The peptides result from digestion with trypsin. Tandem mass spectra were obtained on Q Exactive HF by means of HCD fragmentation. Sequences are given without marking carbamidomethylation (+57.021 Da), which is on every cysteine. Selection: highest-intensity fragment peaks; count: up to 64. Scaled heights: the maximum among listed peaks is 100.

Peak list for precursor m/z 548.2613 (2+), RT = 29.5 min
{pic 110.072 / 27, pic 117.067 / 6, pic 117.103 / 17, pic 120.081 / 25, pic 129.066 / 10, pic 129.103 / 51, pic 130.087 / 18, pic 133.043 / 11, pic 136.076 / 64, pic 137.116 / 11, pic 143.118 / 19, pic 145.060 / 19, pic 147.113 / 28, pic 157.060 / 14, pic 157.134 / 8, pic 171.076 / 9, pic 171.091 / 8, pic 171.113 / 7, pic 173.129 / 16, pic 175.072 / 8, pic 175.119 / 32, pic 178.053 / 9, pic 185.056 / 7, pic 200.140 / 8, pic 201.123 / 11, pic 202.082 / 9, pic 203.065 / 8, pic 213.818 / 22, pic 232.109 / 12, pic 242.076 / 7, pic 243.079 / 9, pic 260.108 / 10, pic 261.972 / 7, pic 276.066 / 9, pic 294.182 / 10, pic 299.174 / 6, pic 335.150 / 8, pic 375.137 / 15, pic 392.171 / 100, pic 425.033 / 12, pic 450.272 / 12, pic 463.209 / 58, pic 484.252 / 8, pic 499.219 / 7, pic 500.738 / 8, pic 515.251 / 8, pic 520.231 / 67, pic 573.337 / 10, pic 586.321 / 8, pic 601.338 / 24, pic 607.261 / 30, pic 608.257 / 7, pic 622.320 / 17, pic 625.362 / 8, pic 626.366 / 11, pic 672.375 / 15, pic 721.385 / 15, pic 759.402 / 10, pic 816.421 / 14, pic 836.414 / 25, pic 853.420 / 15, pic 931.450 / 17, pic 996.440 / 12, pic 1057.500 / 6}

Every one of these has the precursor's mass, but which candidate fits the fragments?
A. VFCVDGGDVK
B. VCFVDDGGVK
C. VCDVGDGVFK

C, peptide VCDVGDGVFK. In terms of matched b and y ions, the counts are 2 for A, 4 for B and 9 for C.

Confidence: very high, 99%
Fragment ions:
mz,ion
129.103,y1-18
147.113,y1
836.414,y8
120.081,Imm-F
130.087,y1-17
622.320,y6
721.385,y7
375.137,b3
996.440,y9
232.109,a2
450.272,y4
133.043,Imm-C(cam)
294.182,y2
260.108,b2